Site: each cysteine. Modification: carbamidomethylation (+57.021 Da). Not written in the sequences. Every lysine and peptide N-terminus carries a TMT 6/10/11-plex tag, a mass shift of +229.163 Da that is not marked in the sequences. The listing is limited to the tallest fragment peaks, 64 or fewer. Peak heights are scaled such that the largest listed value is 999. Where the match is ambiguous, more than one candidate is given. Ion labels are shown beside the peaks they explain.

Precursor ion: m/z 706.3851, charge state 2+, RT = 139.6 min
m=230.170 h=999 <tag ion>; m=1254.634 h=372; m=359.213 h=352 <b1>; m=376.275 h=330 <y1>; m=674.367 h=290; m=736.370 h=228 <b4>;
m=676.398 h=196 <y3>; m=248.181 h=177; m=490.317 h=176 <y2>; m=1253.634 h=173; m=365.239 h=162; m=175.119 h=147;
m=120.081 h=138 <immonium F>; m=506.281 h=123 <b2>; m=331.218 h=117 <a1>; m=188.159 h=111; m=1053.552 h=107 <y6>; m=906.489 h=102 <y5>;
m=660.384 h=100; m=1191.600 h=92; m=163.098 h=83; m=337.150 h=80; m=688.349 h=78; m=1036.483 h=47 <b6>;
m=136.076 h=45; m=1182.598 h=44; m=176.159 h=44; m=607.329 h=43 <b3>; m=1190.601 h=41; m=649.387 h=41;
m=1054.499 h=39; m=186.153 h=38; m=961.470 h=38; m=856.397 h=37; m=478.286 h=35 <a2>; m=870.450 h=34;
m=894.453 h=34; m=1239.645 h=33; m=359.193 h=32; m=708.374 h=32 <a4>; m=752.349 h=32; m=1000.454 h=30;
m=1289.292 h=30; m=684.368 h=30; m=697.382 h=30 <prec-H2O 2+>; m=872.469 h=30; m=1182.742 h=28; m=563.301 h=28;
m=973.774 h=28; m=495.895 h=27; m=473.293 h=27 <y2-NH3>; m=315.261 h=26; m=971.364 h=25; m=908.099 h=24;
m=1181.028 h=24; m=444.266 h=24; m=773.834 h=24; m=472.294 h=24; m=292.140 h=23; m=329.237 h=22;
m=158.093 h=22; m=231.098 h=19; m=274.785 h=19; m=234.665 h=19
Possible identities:
#1 EFTEWNK, 0.99
Chemical formula: C60[13C]8H100N12[15N]2O18 | Theoretical neutral mass: 1410.7549 Da | Precursor error: +0.5 ppm | Bonds covered: 6 of 6 | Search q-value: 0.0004

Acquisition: The sample was obtained from Homo sapiens. Experimental condition: material: lung tissue; clinical group: never-smoker lung adenocarcinoma without EGFR or ALK alteration; extract: tryptic peptides, high-pH reversed-phase fraction, global proteome; fraction: 16. The digest was prepared with trypsin. The mass spectrometer used was Q Exactive, with HCD as the fragmentation method.